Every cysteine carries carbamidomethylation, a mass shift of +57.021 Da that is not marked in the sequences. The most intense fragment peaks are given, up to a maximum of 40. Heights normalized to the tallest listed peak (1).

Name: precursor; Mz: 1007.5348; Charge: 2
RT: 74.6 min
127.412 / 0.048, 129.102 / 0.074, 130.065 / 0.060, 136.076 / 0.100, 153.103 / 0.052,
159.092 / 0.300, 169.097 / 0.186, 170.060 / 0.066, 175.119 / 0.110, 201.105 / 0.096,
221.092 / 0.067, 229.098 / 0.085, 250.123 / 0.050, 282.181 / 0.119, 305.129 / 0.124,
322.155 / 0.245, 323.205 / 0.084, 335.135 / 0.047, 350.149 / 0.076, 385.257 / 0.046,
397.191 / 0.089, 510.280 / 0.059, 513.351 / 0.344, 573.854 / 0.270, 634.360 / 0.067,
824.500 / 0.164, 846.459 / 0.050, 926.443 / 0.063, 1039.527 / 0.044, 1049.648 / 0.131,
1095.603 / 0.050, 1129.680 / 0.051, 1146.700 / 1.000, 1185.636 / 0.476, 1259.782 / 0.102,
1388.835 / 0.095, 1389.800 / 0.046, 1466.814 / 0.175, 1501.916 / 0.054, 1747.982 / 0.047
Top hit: YGVPMPAIPELGITGEEIK (confidence 60%)
Precursor neutral mass: 2013.055 Da
Peak assignments: 1185.636 y11, 1466.814 y14, 136.076 imm(Y), 129.102 y1-H2O, 221.092 b2, 846.459 y8
Probably mixed in: WYNGPTLEEALDMLEIPPKPVDKPLR, 3+, precursor 1007.86. Ions: 175.119 y1, 350.149 b2, 385.257 y3, 513.351 y4, 824.500 y7, 1049.648 y9, 1146.700 y10, 1259.782 y11, 1388.835 y12, 1501.916 y13, 1747.982 y15

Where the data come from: Conditions of this sample: organism: Metallosphaera javensis; material: whole cells; treatment: none (host monoculture). The peptides come from proteins digested with trypsin. Tandem mass spectra were obtained on Orbitrap Exploris 480 by means of HCD fragmentation.